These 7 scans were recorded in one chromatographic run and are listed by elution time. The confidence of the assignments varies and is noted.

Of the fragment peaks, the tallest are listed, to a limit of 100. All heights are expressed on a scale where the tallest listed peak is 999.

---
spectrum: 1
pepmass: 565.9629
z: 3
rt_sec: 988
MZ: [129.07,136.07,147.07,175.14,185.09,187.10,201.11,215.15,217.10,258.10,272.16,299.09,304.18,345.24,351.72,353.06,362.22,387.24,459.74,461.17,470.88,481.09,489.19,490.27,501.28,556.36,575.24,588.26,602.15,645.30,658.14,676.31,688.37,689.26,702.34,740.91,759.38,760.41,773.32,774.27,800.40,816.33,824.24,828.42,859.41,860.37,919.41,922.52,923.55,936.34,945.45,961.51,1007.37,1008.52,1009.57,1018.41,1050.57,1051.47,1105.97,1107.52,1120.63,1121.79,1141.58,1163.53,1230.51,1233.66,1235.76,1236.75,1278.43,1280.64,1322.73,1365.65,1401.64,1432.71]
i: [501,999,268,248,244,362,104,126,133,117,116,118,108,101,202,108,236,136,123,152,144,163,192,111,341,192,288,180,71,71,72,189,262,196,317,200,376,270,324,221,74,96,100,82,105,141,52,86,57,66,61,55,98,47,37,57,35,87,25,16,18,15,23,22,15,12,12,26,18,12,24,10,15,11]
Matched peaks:
y1-H2O: 129.07
Y immonium: 136.07
y1: 147.07
y2-NH3: 258.10
b7 2+: 351.72
y3: 362.22
b8 2+: 387.24
b9-H2O 2+: 459.74
y4 or a5: 461.17
b5: 489.19
y5: 575.24
b6: 588.26
y13 2+: 676.31
y6: 688.37
b7: 702.34
y7: 759.38
b8: 773.32
b9-NH3: 919.41
y8: 922.52
y8 13C: 923.55
b9: 936.34
b10: 1007.37
b10 13C: 1008.52
y10: 1107.52
Proposed peptides:
* KTDGSVNAYAINVSQK selected as M+1 (prob. 99%)

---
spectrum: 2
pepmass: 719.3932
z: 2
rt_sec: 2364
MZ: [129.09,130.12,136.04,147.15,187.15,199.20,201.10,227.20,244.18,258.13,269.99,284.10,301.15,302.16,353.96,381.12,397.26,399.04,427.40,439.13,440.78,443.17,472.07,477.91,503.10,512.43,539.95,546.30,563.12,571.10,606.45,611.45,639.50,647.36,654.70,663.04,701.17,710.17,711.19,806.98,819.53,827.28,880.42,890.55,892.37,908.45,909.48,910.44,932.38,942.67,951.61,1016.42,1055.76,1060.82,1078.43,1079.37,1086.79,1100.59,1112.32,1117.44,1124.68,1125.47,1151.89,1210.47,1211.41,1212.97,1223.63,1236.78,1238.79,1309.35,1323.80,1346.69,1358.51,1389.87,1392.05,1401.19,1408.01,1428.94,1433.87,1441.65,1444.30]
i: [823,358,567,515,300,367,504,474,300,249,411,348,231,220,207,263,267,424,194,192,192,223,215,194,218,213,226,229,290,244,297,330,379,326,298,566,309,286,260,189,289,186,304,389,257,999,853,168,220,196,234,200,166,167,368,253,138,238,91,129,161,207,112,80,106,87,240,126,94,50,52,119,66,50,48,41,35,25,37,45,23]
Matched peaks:
y1-H2O: 129.09
y1: 147.15
b2: 201.10
b3-H2O: 269.99
y2: 284.10
y3-H2O: 381.12
y3: 399.04
y4: 512.43
y10 2+: 539.95
y5: 611.45
y8: 908.45
y10: 1078.43
y10 13C: 1079.37
y12: 1236.78
Proposed peptides:
* AESAGIPTVVLDHK selected as M+1 (prob. 99%)

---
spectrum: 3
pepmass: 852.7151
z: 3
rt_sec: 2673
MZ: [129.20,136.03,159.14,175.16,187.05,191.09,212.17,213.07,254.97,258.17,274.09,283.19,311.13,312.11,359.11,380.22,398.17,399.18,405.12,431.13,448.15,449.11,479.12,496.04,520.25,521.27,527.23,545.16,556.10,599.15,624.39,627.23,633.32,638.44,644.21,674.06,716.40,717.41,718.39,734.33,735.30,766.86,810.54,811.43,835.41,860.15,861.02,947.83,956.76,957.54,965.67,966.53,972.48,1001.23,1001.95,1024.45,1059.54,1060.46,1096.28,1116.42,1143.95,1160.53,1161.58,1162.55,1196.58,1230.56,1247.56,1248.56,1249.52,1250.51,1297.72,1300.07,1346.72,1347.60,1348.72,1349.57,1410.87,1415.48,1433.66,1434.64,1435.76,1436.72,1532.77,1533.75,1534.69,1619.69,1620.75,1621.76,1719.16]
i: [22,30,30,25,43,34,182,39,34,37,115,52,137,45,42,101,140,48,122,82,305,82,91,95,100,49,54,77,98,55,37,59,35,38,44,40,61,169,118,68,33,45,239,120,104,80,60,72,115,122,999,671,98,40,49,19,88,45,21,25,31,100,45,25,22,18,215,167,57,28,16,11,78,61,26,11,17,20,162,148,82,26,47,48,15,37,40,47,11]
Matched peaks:
y1: 175.16
b3-H2O: 274.09
y4-NH3: 359.11
y6: 520.25
b5: 556.10
a6: 599.15
y13 2+: 624.39
b6: 627.23
y7: 633.32
y14 2+: 674.06
y8-H2O: 716.40
y15 2+: 717.41
y8: 734.33
y8 13C: 735.30
y16 2+: 766.86
y17 2+: 810.54
y9: 835.41
y18 2+: 860.15
y20 2+: 965.67
y10: 972.48
y21 2+: 1001.23
y11: 1059.54
y11 13C: 1060.46
y12: 1160.53
y13: 1247.56
y13 13C: 1248.56
y14: 1346.72
y14 13C: 1347.60
y15: 1433.66
y15 13C: 1434.64
y16: 1532.77
y16 13C: 1533.75
y17: 1619.69
y17 13C: 1620.75
Proposed peptides:
* M[+15.9949]SGEC[+31.9898]APNVSVSVSTSHTTISGGGSR (prob. 85%)

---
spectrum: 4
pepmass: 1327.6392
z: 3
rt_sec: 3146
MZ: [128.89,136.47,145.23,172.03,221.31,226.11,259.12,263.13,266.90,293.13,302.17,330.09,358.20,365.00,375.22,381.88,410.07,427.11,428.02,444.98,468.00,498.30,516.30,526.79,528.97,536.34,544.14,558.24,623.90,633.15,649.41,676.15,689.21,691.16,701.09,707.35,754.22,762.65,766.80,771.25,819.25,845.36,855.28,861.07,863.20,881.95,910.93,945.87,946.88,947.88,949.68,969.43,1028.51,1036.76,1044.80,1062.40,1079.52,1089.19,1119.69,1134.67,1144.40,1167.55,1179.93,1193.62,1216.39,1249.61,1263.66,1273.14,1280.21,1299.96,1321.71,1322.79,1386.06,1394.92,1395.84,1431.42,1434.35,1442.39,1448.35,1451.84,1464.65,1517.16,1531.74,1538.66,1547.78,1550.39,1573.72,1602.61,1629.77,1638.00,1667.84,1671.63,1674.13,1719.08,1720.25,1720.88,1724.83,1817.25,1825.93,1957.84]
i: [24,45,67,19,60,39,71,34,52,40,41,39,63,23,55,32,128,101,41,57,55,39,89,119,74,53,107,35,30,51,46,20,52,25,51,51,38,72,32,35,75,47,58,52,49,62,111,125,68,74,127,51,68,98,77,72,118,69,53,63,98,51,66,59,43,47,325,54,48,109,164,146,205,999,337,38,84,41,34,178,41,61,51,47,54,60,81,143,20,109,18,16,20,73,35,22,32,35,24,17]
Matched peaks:
b2: 145.23
b3: 259.12
b4: 330.09
y3: 375.22
b5-H2O: 427.11
b5-H2O 13C: 428.02
a6: 516.30
b6: 544.14
b7: 707.35
b25 3+ or y16 2+: 910.93
y8: 949.68
b10: 1079.52
y10: 1119.69
precursor-H2O 3+: 1321.71
y25-H2O 2+: 1386.06
y25 2+: 1394.92
b26 2+: 1431.42
b15: 1531.74
y15: 1674.13
y30 2+: 1719.08
y32 2+: 1825.93
Proposed peptides:
* SGNADVYENEIPGGQYTNLHFQAHSMGLGNKFKEVK selected as M+1 (prob. 40%)
* SGNADVYENEIPGGQYTN[+0.9840]LHFQAHSMGLGNKFKEVK (prob. 30%)
* SGNADVYENEIPGGQ[+0.9840]YTNLHFQAHSMGLGNKFKEVK (prob. 10%)

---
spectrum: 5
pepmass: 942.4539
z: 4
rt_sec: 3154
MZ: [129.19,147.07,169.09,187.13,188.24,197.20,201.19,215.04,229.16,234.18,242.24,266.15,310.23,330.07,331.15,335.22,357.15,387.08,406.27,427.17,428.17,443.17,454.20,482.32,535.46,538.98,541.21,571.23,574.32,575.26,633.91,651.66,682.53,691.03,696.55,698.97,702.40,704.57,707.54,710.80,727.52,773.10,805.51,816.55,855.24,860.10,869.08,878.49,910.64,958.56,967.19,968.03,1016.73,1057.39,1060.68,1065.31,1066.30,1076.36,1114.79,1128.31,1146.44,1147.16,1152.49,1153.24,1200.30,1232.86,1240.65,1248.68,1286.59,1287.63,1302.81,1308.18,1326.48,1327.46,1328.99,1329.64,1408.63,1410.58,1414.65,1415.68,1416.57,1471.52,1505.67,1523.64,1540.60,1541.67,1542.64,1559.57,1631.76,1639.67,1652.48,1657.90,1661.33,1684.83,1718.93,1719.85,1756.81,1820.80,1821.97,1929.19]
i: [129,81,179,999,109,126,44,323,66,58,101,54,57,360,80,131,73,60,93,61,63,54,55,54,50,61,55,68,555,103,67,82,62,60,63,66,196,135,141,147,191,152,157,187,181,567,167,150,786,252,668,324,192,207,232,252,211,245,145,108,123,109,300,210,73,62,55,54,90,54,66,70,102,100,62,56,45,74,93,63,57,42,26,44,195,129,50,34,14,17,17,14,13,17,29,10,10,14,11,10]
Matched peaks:
y1-H2O: 129.19
y1: 147.07
a2: 187.13
b2-H2O: 197.20
b2: 215.04
y2: 234.18
b3: 330.07
y3: 335.22
y4: 406.27
b4: 443.17
b5-H2O: 482.32
b6: 571.23
y6: 574.32
y6 13C: 575.26
y7: 702.40
y21 3+: 710.80
y15 2+: 773.10
y16 2+: 816.55
y17 2+: 860.10
b18-H3PO4 2+: 869.08
y18 2+: 910.64
y19 2+: 967.19
y20 2+: 1016.73
y32-H3PO4 3+: 1057.39
y11: 1060.68
y21 2+ or b31 3+: 1065.31
y23-H3PO4 2+: 1128.31
y35-H3PO4 3+: 1152.49
b13: 1286.59
b13 13C: 1287.63
y13: 1302.81
y27-H3PO4 2+: 1328.99
b14: 1414.65
b14 13C: 1415.68
b15: 1471.52
b16-H3PO4: 1540.60
b16-H3PO4 13C: 1541.67
y16: 1631.76
Proposed peptides:
* TIDLGAAAHYTGDQGS[+79.9663]PVLTSSNQNQASTVKPAATSK (prob. 95%)

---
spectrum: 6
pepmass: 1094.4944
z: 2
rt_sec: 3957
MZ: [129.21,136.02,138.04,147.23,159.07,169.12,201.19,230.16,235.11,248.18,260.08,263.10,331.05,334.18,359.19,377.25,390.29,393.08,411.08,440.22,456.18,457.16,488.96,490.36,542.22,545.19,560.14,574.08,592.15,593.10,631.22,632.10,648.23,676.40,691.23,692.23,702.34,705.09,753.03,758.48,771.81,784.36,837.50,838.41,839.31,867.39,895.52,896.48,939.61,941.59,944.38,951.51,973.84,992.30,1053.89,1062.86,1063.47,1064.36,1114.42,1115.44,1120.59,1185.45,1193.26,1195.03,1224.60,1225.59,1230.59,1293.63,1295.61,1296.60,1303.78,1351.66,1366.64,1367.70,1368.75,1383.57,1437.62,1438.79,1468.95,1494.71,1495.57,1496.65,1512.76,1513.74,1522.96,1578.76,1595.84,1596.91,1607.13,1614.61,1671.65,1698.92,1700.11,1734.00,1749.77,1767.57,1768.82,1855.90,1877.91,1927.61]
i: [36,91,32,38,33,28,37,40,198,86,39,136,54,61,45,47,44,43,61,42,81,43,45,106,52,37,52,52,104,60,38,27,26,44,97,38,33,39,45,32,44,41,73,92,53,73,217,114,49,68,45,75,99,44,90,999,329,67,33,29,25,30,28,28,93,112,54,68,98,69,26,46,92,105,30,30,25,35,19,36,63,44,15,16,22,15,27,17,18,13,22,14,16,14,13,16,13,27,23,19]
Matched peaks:
a2 or y2-H2O: 235.11
b2: 263.10
b3: 334.18
y3: 390.29
y5: 592.15
b7-H2O: 676.40
y6: 691.23
y6 13C: 692.23
y7: 838.41
y7 13C: 839.31
y8: 951.51
y11: 1224.60
y12: 1295.61
y12 13C: 1296.60
y13: 1366.64
y14: 1437.62
y15: 1494.71
y16: 1595.84
y18-H2O: 1749.77
Proposed peptides:
* YVASGDTGAAAGESLFVSN[+0.9840]HAY (prob. 98%)

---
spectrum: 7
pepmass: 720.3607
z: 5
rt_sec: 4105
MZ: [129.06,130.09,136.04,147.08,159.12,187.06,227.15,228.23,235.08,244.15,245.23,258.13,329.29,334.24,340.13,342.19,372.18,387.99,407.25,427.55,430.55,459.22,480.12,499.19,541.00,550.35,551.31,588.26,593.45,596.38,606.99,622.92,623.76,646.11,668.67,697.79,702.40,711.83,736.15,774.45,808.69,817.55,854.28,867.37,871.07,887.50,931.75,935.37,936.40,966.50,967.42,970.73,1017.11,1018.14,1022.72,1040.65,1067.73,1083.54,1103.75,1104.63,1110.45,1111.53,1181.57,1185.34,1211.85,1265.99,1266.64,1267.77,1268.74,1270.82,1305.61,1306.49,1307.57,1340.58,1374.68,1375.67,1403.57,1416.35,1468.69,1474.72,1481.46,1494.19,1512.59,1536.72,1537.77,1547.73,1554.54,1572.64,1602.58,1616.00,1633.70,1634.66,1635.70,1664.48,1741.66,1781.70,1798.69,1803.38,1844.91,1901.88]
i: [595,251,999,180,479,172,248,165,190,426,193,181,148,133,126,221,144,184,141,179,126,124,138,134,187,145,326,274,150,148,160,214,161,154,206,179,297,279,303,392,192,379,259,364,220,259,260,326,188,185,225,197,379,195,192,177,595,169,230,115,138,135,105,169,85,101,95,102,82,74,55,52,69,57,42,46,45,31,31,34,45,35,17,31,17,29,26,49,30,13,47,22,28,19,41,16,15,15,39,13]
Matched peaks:
Y immonium: 136.04
W immonium: 159.12
y2-H2O: 244.15
b3: 329.29
b7 2+: 387.99
y3-H2O: 407.25
b5-H2O: 499.19
y8 2+: 541.00
y4: 588.26
y11 2+: 702.40
y19 3+: 736.15
b7: 774.45
y13 2+: 817.55
y6: 854.28
y22 3+: 871.07
b8: 887.50
y15 2+: 931.75
y7: 967.42
y17 2+: 1017.11
y18 2+: 1067.73
y10: 1266.64
b12-H2O: 1374.68
b12-NH3: 1375.67
a14: 1536.72
b14-NH3: 1547.73
y13: 1633.70
y13 13C: 1634.66
y15-NH3: 1844.91
Proposed peptides:
* KVTSTEQIVGWYATGNDITEHSVLIHEYYSR selected as M+1 (prob. 95%)

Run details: Sample origin: Xenopus laevis. Streptavidin beads carrying biotinylated H3.3 tail peptides incubated with interphase or mitotic egg extracts, washed, on-bead trypsin/LysC digestion, C18 StageTip desalting; RSLCnano nanoLC coupled to an Orbitrap Fusion Tribrid; Sequest HF search (Proteome Discoverer). Enzyme used for proteolysis: trypsin. The peptide ions were fragmented by HCD. MS2 resolution: low (0.5 m/z tolerance).